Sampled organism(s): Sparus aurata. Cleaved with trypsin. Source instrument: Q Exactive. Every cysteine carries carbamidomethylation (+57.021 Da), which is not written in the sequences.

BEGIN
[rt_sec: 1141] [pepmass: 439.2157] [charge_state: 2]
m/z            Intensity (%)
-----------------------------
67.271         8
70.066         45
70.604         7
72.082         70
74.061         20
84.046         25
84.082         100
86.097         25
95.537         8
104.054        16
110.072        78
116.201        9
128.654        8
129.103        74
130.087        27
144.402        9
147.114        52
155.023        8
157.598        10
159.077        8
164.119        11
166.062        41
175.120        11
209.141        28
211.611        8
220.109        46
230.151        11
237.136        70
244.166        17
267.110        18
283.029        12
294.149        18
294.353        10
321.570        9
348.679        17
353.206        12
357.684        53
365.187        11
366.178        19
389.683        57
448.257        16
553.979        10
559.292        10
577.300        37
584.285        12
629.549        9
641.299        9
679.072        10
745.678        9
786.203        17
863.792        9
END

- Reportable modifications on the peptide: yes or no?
  Yes, it bears oxidation on M6.

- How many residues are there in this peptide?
  Residues: 7.

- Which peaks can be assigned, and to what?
  147.11 is y(1) +K, 294.15 is y(2) +M[Oxidation], 365.19 is y(3) +A, 641.30 is y(5) +EF, 389.68 is y(6)++ +H, 237.14 is b(2) +VH, 366.18 is b(3) +E, 584.29 is b(5) +FA, 129.10 is y(1)-H2O, 130.09 is y(1)-NH3, 230.15 is y(2)-CH4SO, 448.26 is y(4)-CH4SO, 577.30 is y(5)-CH4SO, 357.68 is y(6)-CH4SO++, 209.14 is a(2), 72.08 is V immonium, 84.05 is E-H2O immonium, 84.08 is K-NH3 immonium, 104.05 is M immonium, 110.07 is H immonium

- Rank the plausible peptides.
  VHEFAM[Oxidation]K
Reliability: confident, 99%
Alternatives: none found

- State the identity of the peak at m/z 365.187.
  The ion observed at m/z 365.187 is y(3). It represents the last 3 residues (AMK), charge 1+.

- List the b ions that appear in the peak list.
  b2, b3 and b5.

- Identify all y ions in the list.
  y1, y2, y3, y5 and y6.